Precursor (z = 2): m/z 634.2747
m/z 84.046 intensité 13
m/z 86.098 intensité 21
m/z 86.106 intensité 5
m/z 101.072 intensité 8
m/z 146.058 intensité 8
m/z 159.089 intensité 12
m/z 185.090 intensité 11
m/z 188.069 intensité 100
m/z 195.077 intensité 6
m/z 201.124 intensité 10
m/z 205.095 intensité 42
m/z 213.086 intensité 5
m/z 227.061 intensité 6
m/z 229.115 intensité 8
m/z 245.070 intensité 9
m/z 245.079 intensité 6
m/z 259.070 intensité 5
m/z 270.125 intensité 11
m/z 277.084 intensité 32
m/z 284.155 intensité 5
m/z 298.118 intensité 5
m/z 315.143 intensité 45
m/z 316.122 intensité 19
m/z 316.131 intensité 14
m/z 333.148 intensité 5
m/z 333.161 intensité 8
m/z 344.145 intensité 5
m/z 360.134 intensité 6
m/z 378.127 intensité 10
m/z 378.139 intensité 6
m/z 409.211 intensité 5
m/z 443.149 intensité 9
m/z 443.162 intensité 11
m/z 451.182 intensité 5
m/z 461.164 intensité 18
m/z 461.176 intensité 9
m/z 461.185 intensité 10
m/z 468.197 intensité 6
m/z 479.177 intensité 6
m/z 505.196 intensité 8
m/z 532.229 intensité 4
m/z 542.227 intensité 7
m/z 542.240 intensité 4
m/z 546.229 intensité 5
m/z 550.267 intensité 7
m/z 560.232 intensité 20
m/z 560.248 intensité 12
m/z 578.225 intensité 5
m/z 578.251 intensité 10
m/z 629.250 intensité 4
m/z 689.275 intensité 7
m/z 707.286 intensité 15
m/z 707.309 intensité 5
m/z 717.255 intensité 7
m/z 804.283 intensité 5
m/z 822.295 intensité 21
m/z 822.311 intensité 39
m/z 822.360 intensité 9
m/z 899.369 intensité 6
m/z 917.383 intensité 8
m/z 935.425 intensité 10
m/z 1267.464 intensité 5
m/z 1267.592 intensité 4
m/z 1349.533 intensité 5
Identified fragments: y1 +W at 205.095; y2 +Q at 333.148; b2 +M[Oxidation]E at 277.084; b3 +T at 378.127; b4 +T at 479.177; b5 +V at 578.251; b6 +E at 707.286; b7 +D at 822.311; y2-H2O at 315.143; y2-NH3 at 316.131; b2-CH4SO at 213.086; b2-H2O at 259.070; b4-H2O at 461.176; b5-H2O at 560.232; b6-H2O at 689.275; b8-H2O at 917.383; a4 at 451.182; internal VED at 344.145; imm. E-H2O at 84.046; imm. L/I at 86.098; imm. Q at 101.072; imm. W at 159.089
Proposed peptide: M[Oxidation]ETTVEDLQW, 99%
Modifications: oxidation on M1
Formula: C54H82N12O21S
Monoisotopic mass: 1266.5438 Da
Mass error: -7.1 ppm
Matched intensity: 45%
Bonds covered: 8 of 9
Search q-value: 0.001
Source protein: E3 ubiquitin-protein ligase BRE1B (RNF40, O75150)
Position in protein: 275-284
Protein's organism: Homo sapiens
Measured neutral mass: 1266.535 Da
Residues the ladder does not order: M1-E2

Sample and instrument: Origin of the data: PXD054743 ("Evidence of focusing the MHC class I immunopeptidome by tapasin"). The sample analysed here came from Homo sapiens. Experimental condition: strain: LCL 721.220; material: B-lymphoblast cell line; genotype: HLA-B*44:05 W147A mutant with tapasin; extract: MHC class I immunoaffinity purified peptides, acid eluted; fraction: 3. The workflow contained no protease digestion step. Acquisition was done on TripleTOF 5600.